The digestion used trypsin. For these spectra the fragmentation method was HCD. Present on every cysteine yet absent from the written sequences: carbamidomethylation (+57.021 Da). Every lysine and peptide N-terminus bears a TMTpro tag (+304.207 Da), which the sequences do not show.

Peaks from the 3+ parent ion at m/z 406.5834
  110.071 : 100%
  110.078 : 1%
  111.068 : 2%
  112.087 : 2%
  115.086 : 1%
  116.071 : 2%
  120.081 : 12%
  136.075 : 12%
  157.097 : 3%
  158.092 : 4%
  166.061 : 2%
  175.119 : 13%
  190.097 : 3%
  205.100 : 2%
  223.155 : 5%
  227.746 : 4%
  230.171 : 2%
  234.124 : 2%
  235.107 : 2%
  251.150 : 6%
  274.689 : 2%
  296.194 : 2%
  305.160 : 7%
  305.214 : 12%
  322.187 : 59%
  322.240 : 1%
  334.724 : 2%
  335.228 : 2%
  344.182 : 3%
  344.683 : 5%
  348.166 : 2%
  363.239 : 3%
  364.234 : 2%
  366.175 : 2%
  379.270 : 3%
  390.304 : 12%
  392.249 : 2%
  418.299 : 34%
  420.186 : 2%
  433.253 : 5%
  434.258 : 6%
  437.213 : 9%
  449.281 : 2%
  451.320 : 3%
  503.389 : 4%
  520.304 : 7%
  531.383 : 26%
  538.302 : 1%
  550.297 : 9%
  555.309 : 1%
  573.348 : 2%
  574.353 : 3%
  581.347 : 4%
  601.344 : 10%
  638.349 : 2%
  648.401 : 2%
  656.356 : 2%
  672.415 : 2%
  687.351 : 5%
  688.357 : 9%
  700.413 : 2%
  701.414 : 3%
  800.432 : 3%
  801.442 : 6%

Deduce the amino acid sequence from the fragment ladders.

The 3+ precursor at m/z 406.5834 corresponds to a neutral mass of 1216.728 Da.

Here is the y series, read from the C-terminus and starting from water plus a proton (19.018):
y1 175.119: +156.101 = R
y2 322.187: +147.068 = F
y3 437.213: +115.026 = D
y4 550.297: +113.084 = L/I
y5 687.351: +137.054 = H
y6 800.432: +113.081 = L/I
From the final y ion to the full peptide (MH+): 417.30 = L/I with the terminal +304.21

b ions in order from the N-terminus, measured from a proton (1.007):
b1 418.299: +417.292 = L/I with the terminal +304.21
b2 531.383: +113.084 = L/I

The matching peptide is LLHIDFR; 1216.725 Da is its calculated mass. The ladders do not distinguish L from I.

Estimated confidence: confident, 99%
Assigned peaks: 110.071 -> immonium H, 112.087 -> immonium R-NH3, 120.081 -> immonium F, 158.092 -> y1-NH3, 175.119 -> y1, 223.155 -> internal LH-CO, 251.150 -> internal LH, 305.160 -> y2-NH3, 305.214 -> cleaved tag, 322.187 -> y2, 334.724 -> b3++, 344.182 -> y5++, 364.234 -> internal LHI, 366.175 -> internal HID, 390.304 -> a1, 418.299 -> b1, 420.186 -> y3-NH3, 437.213 -> y3, 503.389 -> a2, 531.383 -> b2, 550.297 -> y4, 687.351 -> y5, 800.432 -> y6